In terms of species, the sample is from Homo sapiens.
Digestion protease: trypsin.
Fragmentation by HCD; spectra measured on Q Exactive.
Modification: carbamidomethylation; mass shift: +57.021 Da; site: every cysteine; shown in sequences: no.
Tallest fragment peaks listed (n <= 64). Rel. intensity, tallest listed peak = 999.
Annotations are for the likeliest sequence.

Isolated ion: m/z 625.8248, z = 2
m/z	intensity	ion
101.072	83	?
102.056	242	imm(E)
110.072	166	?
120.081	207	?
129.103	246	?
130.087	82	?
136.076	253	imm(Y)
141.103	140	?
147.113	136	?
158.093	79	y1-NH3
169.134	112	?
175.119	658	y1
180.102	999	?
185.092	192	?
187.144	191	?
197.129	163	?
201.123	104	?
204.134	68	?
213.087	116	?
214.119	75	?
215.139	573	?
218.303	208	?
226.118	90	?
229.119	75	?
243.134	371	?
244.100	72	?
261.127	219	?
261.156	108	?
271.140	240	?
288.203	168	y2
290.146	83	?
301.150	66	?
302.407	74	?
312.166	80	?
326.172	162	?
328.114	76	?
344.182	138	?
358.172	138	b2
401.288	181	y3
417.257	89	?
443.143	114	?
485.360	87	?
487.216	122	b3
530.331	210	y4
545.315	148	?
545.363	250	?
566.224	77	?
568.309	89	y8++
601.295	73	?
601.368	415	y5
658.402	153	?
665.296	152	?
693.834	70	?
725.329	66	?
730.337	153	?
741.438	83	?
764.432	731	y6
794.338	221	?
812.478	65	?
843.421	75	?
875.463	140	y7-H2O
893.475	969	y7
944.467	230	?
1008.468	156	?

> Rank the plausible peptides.
  DK(+114.04)EYAEIIR (0.99)

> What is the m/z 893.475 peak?
The ion at m/z 893.475 is y7, corresponding to the last 7 residues (EYAEIIR), charge 1+.

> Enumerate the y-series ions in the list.
y1, y2, y3, y4, y5, y6, y7 and y8.

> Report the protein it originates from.
Ubiquitin-conjugating enzyme E2 R2 (UBE2R2, Q712K3), residues 158 to 166.

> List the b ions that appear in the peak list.
b2 and b3.